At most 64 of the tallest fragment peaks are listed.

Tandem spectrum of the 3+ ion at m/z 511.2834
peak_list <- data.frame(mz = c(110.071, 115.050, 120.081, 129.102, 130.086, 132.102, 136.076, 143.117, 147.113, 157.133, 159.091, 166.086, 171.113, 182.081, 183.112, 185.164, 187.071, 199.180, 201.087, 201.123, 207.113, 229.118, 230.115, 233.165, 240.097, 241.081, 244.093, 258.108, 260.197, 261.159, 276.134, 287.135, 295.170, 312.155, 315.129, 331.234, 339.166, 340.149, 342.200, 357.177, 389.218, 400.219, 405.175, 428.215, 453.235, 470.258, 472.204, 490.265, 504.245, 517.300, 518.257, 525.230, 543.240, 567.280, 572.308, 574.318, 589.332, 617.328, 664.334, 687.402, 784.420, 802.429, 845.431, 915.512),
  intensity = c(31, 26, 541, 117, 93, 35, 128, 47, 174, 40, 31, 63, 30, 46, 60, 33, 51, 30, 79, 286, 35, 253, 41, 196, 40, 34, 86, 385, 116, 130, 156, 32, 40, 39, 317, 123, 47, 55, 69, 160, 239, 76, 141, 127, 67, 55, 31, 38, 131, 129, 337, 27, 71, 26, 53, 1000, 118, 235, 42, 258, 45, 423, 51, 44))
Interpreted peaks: 115.050 -> int. GG, 120.081 -> Imm-F, 129.102 -> y1-H2O, 130.086 -> y1-NH3, 143.117 -> int. LG-CO, 147.113 -> y1, 171.113 -> int. LG, 187.071 -> int. GE, 201.087 -> int. EA, 201.123 -> int. EV-CO, 229.118 -> int. EV, 230.115 -> int. QE-CO, 233.165 -> a2, 240.097 -> int. QE-H2O, 244.093 -> int. GGE, 258.108 -> int. QE, 260.197 -> y2, 261.159 -> b2, 276.134 -> int. FQ, 315.129 -> int. GGEA, 331.234 -> y3, 339.166 -> int. QEV-H2O, 342.200 -> int. EVI, 357.177 -> int. QEV, 389.218 -> b3, 405.175 -> int. FQE, 470.258 -> int. QEVI, 490.265 -> a4, 504.245 -> int. FQEV, 517.300 -> y5, 518.257 -> b4, 574.318 -> y6, 589.332 -> a5, 617.328 -> b5, 687.402 -> y7, 784.420 -> y8-H2O, 802.429 -> y8, 845.431 -> b7, 915.512 -> y9
Putative peptide: IFQEVIDLGGEAIK, probability 99%
Precursor error: -0.6 ppm
Matched intensity: 84%
Bonds covered: 11 of 13
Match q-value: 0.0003
Neutral mass: 1530.828 Da
Termini: one end was not made by the enzyme
Order not shown by the fragments: I1-F2, G10-E11

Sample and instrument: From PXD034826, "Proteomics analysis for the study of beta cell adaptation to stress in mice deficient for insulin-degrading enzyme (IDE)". Organism of origin: Mus musculus. Sample details: strain: NOD; material: pancreatic islets. Enzyme: trypsin. Instrument used: timsTOF. Fragments with a clear isotope pattern were recalculated as singly charged ions.